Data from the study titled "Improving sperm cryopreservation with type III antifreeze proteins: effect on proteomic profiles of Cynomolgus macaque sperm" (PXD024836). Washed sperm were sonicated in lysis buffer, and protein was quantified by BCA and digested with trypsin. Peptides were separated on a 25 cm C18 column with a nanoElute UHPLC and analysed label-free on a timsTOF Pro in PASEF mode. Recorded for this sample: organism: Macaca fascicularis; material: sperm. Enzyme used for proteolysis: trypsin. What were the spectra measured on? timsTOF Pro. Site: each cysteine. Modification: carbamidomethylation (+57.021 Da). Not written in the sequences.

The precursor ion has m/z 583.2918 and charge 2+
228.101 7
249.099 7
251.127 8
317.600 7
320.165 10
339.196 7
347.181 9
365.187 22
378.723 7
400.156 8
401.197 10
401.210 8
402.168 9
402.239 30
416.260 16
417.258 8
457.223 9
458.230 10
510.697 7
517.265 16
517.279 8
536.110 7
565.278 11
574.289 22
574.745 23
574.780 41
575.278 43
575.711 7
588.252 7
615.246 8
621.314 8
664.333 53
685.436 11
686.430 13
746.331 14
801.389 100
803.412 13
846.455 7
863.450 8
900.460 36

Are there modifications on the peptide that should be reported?
No modification to report.

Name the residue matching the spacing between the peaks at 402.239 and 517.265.
The residue mass of aspartate (D) is 115.027, which matches the gap of 115.026.

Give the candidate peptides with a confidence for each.
1. QHVHFDGLGR (confidence 99%)

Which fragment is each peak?
- 801.389: y7
- 664.333: y6
- 575.278: parent-NH3++ 13C
- 574.780: parent-NH3++
- 900.460: y8
- 402.239: y4
- 365.187: b3
- 574.289: parent-H2O++
- 517.265: y5
- 746.331: b6-H2O
- 401.197: y7++
- 347.181: b3-H2O
- 400.156: int(HFD)
- 249.099: b2-NH3

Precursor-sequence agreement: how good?
Since the calculated m/z is 583.2967, the error works out to -8.4 ppm.